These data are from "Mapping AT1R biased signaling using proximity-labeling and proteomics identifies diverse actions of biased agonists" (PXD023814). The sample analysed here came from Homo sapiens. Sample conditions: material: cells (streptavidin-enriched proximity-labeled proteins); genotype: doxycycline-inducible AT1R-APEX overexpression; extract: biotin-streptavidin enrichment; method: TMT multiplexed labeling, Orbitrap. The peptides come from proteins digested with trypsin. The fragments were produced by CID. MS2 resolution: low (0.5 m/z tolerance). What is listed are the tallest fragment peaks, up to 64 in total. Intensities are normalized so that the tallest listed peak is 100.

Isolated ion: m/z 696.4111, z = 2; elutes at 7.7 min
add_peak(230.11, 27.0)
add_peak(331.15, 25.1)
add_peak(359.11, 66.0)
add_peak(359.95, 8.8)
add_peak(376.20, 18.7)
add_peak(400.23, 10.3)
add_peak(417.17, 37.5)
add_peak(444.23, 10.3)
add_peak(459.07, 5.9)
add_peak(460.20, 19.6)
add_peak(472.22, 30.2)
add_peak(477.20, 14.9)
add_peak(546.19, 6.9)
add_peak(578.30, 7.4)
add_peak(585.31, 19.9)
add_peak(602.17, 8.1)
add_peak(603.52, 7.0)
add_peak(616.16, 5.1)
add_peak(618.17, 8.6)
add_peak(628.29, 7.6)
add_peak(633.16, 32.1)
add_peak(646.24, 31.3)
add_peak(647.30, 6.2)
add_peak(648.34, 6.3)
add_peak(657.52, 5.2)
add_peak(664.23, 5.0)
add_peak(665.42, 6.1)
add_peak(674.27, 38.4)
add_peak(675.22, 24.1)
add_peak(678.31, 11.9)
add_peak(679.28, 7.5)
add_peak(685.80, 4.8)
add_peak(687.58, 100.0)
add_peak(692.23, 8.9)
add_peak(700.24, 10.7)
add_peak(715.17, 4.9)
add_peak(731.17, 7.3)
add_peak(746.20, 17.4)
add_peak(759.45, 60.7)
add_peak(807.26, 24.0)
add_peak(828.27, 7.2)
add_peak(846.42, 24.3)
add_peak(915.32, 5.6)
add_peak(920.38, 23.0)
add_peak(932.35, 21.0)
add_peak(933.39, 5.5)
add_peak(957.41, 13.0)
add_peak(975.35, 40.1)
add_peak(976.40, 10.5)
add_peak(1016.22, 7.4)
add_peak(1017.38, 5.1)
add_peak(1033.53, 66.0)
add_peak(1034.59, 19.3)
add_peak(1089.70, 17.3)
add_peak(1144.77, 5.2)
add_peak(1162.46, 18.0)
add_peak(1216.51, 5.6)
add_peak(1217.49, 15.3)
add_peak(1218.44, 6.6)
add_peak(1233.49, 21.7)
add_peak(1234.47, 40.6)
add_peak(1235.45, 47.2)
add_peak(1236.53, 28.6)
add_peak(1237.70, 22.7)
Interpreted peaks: 687.58 (precursor-H2O++), 359.11 (b1), 1033.53 (y7), 472.22 (b2), 331.15 (a1), 807.26 (y5), 920.38 (y6), 585.31 (b3), 460.20 (y2-NH3), 1034.59 (y7 13C), 376.20 (y1), 477.20 (y2), 700.24 (b4), 444.23 (a2), 692.23 (y4), 359.95 (b1 13C), 578.30 (y3), 915.32 (b6)
Best match: [+229.1629]-EIIDNTTK[+229.1629]
Confidence: 99%
PTMs: a TMT 6/10/11-plex tag on the N-terminus and a TMT 6/10/11-plex tag on K8
Calculated mass: 1390.8073 Da
Explained intensity: 39%
Bond coverage: 7 of 7
From protein: Unconventional myosin-X (MYO10, Q9HD67)
Position in protein: 1268-1275
Protein's organism: Homo sapiens
Neutral mass: 1390.808 Da